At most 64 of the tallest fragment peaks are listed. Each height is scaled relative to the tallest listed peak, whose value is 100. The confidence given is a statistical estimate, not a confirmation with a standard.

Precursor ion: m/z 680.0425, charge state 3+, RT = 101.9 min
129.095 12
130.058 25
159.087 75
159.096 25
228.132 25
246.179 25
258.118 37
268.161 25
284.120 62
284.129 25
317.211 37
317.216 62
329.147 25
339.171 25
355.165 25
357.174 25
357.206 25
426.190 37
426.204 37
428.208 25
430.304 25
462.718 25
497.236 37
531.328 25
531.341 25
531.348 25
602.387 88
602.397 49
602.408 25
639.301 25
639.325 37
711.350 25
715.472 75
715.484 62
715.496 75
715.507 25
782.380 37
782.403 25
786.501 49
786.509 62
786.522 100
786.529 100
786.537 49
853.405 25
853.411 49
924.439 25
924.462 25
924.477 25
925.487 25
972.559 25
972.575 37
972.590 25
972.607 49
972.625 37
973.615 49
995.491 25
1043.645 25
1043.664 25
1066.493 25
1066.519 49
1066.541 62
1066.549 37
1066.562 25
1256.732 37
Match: AGVEAPADAAAAAWALATLAVK
Probability: 0.99
Not ruled out: none close
Mods: none; Formula: C92H148N24O28; Calculated mass: 2037.0895 Da; Error: +7.9 ppm; Intensity explained: 32%; Bonds covered: 15 of 21; Species: Chlamydomonas reinhardtii; Observed mass: 2037.106 Da; Order not shown by the fragments: A1-V3, P6-A9, V21-K22
What each peak is:
* 228.132 = b3
* 246.179 = y2
* 317.216 = y3
* 329.147 = internal ADAA
* 339.171 = b4-H2O
* 357.174 = b4
* 428.208 = b5
* 430.304 = y4
* 497.236 = internal PADAAA
* 531.348 = y5
* 602.387 = y6
* 715.472 = y7
* 782.380 = b9
* 786.509 = y8
* 853.405 = b10
* 924.439 = b11
* 972.590 = y9
* 995.491 = b12
* 1043.645 = y10
* 1066.519 = b13
* 1256.732 = y13

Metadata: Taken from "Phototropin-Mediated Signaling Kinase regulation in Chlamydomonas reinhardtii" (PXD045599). The sample comes from Chlamydomonas reinhardtii. Enzyme: trypsin. Source instrument: TripleTOF 5600.